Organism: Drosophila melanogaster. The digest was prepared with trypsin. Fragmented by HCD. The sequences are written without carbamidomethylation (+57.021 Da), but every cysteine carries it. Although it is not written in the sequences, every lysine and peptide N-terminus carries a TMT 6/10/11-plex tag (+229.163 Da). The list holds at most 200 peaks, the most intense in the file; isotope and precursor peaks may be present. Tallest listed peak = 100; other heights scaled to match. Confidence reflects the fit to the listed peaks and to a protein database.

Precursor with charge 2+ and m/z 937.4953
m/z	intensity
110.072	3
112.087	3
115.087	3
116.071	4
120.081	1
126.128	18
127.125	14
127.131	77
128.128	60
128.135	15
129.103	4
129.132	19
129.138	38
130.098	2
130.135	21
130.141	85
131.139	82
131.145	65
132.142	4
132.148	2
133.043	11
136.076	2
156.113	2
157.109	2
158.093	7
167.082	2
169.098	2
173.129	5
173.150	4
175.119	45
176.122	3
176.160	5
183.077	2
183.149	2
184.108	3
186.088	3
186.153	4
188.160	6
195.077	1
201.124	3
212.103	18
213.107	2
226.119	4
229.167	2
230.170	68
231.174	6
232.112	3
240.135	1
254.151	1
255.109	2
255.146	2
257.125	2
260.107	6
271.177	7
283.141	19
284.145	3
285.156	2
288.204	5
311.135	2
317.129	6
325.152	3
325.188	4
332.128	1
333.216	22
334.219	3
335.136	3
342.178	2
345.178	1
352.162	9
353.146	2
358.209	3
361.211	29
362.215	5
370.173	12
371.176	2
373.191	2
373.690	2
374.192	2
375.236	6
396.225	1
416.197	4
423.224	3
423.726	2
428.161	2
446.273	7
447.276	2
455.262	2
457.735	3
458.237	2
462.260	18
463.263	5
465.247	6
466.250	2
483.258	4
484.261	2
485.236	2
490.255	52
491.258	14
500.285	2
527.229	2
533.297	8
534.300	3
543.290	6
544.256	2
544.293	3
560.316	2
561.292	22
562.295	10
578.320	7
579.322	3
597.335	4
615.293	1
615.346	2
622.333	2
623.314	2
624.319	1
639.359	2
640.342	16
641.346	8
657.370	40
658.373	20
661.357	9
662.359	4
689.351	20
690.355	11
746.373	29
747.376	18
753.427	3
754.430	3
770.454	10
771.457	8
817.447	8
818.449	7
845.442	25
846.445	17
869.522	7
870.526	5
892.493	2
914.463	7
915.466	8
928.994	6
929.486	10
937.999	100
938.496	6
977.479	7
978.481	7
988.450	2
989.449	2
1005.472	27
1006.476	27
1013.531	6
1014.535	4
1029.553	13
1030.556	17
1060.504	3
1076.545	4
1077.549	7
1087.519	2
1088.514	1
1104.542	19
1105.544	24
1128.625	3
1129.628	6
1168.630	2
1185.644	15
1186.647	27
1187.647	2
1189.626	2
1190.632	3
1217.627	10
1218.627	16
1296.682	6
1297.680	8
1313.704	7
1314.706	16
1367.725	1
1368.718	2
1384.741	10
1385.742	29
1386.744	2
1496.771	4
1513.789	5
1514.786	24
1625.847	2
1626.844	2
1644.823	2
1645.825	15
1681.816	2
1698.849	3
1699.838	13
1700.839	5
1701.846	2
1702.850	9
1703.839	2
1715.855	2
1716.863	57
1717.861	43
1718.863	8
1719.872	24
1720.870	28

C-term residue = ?
R, arginine.

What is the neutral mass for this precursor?
1872.976 Da; that is (m/z − 1.00728) times 2.

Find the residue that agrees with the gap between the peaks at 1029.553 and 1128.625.
The spacing comes out at 99.072. That corresponds to valine (V), residue mass 99.068.

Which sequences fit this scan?
1. MEAQGVCVIPNASIR (very high, 99%)

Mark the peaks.
ion	m/z
imm. R-17	112.087
tag reporter	126.128
tag reporter	127.125
tag reporter	127.131
tag reporter	128.128
tag reporter	128.135
tag reporter	129.132
tag reporter	129.138
tag reporter	130.135
tag reporter	130.141
tag reporter	131.139
tag reporter	131.145
tag reporter M+1	132.142
tag reporter M+1	132.148
imm. C(cam)	133.043
y1-18	157.109
y1-17	158.093
internal-SI-28	173.129
y1	175.119
y1 M+1	176.122
internal-PN-28	184.108
internal-QG	186.088
internal-SI	201.124
internal-PN	212.103
internal-PN M+1	213.107
tag ion	230.170
tag ion M+1	231.174
internal-VC-28	232.112
internal-AQG	257.125
internal-VC	260.107
y2-17	271.177
internal-PNA	283.141
internal-PNA M+1	284.145
internal-QGV	285.156
y2	288.204
internal-GVC	317.129
internal-IPN	325.188
a1	333.216
a1 M+1	334.219
y3-17	358.209
b1	361.211
b1 M+1	362.215
internal-PNAS	370.173
internal-PNAS M+1	371.176
internal-CVI	373.191
y3	375.236
internal-IPNA	396.225
internal-GVCV	416.197
y4	446.273
y4 M+1	447.276
a2	462.260
a2 M+1	463.263
internal-PNASI	483.258
internal-PNASI M+1	484.261
b2	490.255
b2 M+1	491.258
a3	533.297
a3 M+1	534.300
y5	560.316
b3	561.292
b3 M+1	562.295
y6-18	639.359
y6-17	640.342
y6-17 M+1	641.346
y6	657.370
y6 M+1	658.373
a4	661.357
a4 M+1	662.359
b4	689.351
b4 M+1	690.355
b5	746.373
b5 M+1	747.376
y7-17	753.427
y7-17 M+1	754.430
y7	770.454
y7 M+1	771.457
a6	817.447
a6 M+1	818.449
b6	845.442
b6 M+1	846.445
y8	869.522
y8 M+1	870.526
a7	977.479
a7 M+1	978.481
b7-17	988.450
b7-17 M+1	989.449
b7	1005.472
b7 M+1	1006.476
y9	1029.553
y9 M+1	1030.556
a8	1076.545
b8-17	1087.519
b8-17 M+1	1088.514
b8	1104.542
b8 M+1	1105.544
y10	1128.625
y11	1185.644
a9	1189.626
b9	1217.627
y12	1313.704
y13-17	1367.725
y13-17 M+1	1368.718
y13	1384.741
y14	1513.789